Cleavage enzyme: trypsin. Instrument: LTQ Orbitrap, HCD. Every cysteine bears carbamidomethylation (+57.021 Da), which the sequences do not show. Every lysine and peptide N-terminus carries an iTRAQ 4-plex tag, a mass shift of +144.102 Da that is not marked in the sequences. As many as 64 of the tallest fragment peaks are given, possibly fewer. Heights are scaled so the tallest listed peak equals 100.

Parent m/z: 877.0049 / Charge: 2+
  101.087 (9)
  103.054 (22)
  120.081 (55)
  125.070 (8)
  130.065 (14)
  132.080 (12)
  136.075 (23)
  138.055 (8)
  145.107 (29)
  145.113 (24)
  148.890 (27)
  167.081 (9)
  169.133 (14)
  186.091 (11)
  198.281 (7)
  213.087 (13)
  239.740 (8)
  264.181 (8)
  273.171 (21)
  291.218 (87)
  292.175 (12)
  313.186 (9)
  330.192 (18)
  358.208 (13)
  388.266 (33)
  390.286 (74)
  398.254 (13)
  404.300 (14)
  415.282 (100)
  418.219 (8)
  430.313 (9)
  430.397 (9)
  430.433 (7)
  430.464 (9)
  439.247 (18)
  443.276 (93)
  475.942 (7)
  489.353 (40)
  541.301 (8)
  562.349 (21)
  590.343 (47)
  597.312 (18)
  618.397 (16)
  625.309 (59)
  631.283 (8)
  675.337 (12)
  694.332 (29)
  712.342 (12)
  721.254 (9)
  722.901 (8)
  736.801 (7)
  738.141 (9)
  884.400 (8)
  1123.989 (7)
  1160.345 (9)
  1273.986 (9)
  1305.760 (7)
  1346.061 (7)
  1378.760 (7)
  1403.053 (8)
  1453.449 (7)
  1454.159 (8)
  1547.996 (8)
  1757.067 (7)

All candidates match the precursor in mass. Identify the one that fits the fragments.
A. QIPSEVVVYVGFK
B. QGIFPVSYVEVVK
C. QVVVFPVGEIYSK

B (QGIFPVSYVEVVK). Matching the b and y ions to the spectrum gives 2 for A, 8 for B and 3 for C.

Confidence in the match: almost certain, 99%
Matched peaks: 291.218 = y(1) | 390.286 = y(2) | 489.353 = y(3) | 618.397 = y(4) | 273.171 = b(1) | 330.192 = b(2) | 443.276 = b(3) | 590.343 = b(4) | 415.282 = a(3) | 562.349 = a(4) | 675.337 = internal PVSYVE | 120.081 = F immonium | 136.075 = Y immonium